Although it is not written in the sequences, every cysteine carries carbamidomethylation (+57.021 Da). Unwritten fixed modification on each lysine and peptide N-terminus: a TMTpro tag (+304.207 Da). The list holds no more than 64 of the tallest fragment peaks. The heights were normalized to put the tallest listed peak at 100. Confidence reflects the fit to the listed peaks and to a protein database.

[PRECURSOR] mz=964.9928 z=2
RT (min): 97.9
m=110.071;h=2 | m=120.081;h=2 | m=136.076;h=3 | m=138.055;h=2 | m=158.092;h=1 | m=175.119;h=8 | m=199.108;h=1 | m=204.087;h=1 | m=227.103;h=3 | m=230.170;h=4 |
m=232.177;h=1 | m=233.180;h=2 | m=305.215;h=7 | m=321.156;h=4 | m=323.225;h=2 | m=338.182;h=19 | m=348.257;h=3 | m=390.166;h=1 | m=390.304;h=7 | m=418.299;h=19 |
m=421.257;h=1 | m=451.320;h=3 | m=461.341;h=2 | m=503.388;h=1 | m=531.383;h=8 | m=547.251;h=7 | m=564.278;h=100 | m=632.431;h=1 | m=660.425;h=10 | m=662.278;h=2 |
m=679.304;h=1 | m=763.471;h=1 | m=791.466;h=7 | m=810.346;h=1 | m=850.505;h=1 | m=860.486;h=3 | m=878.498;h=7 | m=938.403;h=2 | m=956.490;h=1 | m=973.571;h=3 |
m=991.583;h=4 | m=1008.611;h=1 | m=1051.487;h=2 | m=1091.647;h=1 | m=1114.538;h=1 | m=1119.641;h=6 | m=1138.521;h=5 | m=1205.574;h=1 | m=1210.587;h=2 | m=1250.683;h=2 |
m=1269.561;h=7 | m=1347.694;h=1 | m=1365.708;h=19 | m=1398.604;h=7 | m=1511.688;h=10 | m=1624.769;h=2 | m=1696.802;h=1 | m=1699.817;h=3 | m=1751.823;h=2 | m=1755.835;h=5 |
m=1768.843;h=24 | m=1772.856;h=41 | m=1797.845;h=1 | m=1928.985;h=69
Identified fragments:
175.119 → y1
338.182 → y2
564.278 → y4
679.304 → y5
810.346 → y6
938.403 → y7
1051.487 → y8
1138.521 → y9
1269.561 → y10
1398.604 → y11
1511.688 → y12
418.299 → b1
531.383 → b2
660.425 → b3
791.466 → b4
878.498 → b5
991.583 → b6
1119.641 → b7
1250.683 → b8
1365.708 → b9
158.092 → y1-NH3
321.156 → y2-NH3
547.251 → y4-NH3
662.278 → y5-NH3
860.486 → b5-H2O
973.571 → b6-H2O
1347.694 → b9-H2O
390.304 → a1
503.388 → a2
632.431 → a3
763.471 → a4
850.505 → a5
1091.647 → a7
1928.985 → p
199.108 → int(PE-CO)
227.103 → int(PE)
390.166 → int(PEY)
136.076 → imm. Y
305.215 → tag ion
Candidates: {"LIEMSLQMDPEYR": 0.99}
Modifications: only the fixed ones; Molecular formula: C78[13C]7H138N18[15N]2O26S2; Theoretical neutral mass: 1927.9708 Da; Share of listed intensity explained: 76%; Bonds covered: 11 of 12; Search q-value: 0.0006; Protein: Vesicle-fusing ATPase (Nsf, Q9QUL6); Protein positions: 713-725; Organism: Rattus norvegicus; Peptide ends: one end was not made by the enzyme

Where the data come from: The sample is from Rattus norvegicus. Sample details: material: hippocampus; time: young adult (8 weeks old at start); tmt mix: ethanol gavage and water gavage rats; fraction: 4. Protein cleavage by trypsin. Instrument: Q Exactive HF.